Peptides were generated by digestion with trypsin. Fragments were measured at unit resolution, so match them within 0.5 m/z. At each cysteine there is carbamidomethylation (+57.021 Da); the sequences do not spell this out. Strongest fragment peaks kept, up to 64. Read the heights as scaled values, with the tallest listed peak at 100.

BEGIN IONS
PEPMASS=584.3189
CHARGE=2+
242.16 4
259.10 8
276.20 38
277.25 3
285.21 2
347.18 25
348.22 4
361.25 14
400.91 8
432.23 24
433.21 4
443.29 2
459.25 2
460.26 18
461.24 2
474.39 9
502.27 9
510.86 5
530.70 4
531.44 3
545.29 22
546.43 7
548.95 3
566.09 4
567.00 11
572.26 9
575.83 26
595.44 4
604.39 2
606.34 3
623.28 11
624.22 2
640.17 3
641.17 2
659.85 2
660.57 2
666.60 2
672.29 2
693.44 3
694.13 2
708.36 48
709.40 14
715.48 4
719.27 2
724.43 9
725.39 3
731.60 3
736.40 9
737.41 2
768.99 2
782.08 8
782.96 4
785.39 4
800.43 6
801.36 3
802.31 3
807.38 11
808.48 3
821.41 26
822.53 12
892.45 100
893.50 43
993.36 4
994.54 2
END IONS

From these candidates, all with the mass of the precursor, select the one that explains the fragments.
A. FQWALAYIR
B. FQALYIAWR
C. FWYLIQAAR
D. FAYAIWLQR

Choice B, FQALYIAWR. b and y ions matched to peaks: 4 for A, 14 for B, 2 for C and 4 for D.

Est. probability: 0.99
Labelled peaks:
b2-NH3	259.10
b2	276.20
b3	347.18
y2	361.25
y3	432.23
y3 iso1	433.21
b4-NH3	443.29
b4	460.26
b4 iso1	461.24
y8²⁺	510.86
y4	545.29
y4 iso1	546.43
b5-NH3	606.34
b5	623.28
b5 iso1	624.22
y5	708.36
y5 iso1	709.40
b6-NH3	719.27
b6	736.40
b6 iso1	737.41
b7	807.38
b7 iso1	808.48
y6	821.41
y6 iso1	822.53
y7	892.45
y7 iso1	893.50